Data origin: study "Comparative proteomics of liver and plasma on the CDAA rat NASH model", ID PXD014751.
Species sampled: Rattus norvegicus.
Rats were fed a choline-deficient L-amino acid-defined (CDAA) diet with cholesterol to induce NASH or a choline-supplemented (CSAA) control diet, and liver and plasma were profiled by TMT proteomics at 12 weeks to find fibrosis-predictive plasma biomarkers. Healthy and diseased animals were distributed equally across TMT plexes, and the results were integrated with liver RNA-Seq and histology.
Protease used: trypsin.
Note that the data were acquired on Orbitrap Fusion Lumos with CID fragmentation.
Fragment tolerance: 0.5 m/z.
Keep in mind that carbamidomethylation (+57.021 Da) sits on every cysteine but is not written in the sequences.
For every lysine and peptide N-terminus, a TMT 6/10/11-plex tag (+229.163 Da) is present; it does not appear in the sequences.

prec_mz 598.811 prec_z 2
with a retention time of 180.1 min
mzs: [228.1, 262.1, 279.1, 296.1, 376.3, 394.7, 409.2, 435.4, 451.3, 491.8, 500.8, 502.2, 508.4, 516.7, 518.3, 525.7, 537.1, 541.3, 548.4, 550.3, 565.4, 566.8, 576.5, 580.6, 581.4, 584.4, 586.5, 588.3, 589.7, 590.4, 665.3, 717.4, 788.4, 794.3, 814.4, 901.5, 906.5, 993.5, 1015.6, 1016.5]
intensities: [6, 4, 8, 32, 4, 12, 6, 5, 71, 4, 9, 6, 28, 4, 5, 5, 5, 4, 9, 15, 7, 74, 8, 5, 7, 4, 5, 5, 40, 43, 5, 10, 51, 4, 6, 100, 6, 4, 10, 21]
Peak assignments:
- 279.1: y(2)-NH3
- 296.1: y(2)
- 409.2: y(3)
- 588.3: b(3)
- 589.7: precursor-H2O++
- 717.4: b(4)
- 788.4: b(5)
- 901.5: b(6)
- 1015.6: b(7)
Hits:
  LNMEAINY: very high, 99%
PTMs: only the fixed ones | Calculated monoisotopic mass: 1195.6110 Da | Cleavages seen: 5 of 7 | From protein: Galectin-1 (Lgals1, P11762) | Residues: 113-120 | Protein's organism: Rattus norvegicus | Measured neutral mass: 1195.607 Da | Peptide ends: one end was not made by the enzyme